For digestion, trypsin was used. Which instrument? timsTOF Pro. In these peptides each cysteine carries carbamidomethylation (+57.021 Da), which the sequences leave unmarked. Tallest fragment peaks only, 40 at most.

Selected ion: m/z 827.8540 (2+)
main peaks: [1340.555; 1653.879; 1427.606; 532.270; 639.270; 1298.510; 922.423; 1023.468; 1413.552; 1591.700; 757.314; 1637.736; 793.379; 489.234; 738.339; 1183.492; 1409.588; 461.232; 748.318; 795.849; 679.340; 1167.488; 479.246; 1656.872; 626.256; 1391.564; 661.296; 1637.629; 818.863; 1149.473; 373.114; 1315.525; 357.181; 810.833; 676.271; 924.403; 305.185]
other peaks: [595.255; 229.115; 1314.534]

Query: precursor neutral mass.
1653.693 Da; that is (m/z − 1.00728) times 2.

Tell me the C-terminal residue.
Lysine (K).

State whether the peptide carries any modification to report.
Negative.

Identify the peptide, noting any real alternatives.
- AAVDDCTENFADQAK [99%]

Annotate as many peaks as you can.
532.27: y5; 1298.51: y11; 922.42: y8; 1023.47: y9; 1413.55: y12; 793.38: y7; 1183.49: y10; 461.23: y4; 679.34: y6
Likely interfering peptide: VELM[Oxidation]ENGEVCSSASK [z=2] - 229.12: b2; 479.25: y5; 489.23: b4; 639.27: y6; 738.34: y7; 924.40: y9; 1167.49: y11; 1427.61: y13